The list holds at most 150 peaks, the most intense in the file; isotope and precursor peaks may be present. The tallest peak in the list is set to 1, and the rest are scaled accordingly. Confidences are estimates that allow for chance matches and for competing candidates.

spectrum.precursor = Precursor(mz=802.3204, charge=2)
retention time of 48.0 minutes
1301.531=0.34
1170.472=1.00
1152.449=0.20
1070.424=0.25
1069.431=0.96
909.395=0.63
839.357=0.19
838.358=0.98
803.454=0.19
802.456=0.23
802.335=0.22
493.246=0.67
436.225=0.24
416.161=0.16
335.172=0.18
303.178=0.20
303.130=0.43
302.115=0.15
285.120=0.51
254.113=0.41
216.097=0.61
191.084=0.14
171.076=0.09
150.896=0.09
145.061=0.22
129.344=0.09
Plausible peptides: {"SGASMTC[Carbamidomethyl]AGC[Carbamidomethyl]QGTGMK": "high"}
Molecular formula: C59H102N20O24S4
Error: +0.2 ppm
Matched intensity: 78%
Order taken from the database: S1-G2, G9-Q11, G14-K16
Ions assigned: b2 at 145.061, b3 at 216.097, b4-H2O at 285.120, b4 at 303.130, y3 at 335.172, b5-H2O at 416.161, y4 at 436.225, y5 at 493.246, y8 at 838.358, y8 isotope at 839.357, y9 at 909.395, y10 at 1069.431, y11-H2O at 1152.449, y11 at 1170.472, y12 at 1301.531

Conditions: Source species: Glycine max. Sample conditions: material: leaf; setting: growth chamber, vermiculite; time: 28 days after planting. Digestion protease: trypsin. Acquisition instrument: Q Exactive HF.